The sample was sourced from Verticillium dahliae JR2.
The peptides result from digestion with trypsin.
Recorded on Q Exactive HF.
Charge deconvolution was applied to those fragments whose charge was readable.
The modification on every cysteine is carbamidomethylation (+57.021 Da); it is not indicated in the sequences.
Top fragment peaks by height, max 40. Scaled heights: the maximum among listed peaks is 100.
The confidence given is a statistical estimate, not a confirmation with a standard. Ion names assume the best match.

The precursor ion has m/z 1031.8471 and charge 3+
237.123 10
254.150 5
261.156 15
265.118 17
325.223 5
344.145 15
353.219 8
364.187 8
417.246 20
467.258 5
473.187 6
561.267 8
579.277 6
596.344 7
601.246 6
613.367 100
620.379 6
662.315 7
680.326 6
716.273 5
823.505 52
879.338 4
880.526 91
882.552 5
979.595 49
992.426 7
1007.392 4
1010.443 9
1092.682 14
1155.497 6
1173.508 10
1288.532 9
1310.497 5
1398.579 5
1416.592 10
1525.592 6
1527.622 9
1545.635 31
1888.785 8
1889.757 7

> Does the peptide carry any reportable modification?
Negative.

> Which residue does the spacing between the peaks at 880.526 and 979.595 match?
Gap 99.069: valine (V), residue mass 99.068.

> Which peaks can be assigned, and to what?
y2 261.156
y4 417.246
y6 613.367
y8 823.505
y9 880.526
y10 979.595
y11 1092.682
b2 265.118
b3 364.187
b6 579.277
b7 680.326
b10 1010.443
b11 1173.508
b12 1288.532
b13 1416.592
b14 1545.635
b17 1888.785
y6-NH3 596.344
b6-H2O 561.267
b7-H2O 662.315
b10-H2O 992.426
b11-H2O 1155.497
b13-H2O 1398.579
b14-H2O 1527.622
a2 237.123
internal-VGP 254.150
internal-LDD 344.145
internal-PVGV 353.219
internal-ELDD 473.187

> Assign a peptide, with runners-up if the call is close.
TYVGSATSDQYDQELDDLLVGPIPVGVNK [99%]

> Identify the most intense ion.
Identity of m/z 613.367: y6 - the last 6 residues (PVGVNK), charge 1+.

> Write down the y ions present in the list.
y2, y4, y6, y8, y9, y10 and y11.

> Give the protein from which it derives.
Anti-silencing function protein 1 (BJF96_g6965, A0A2J8FAI9), residues 43 to 71.

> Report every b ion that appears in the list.
b2, b3, b6, b7, b10, b11, b12, b13, b14 and b17.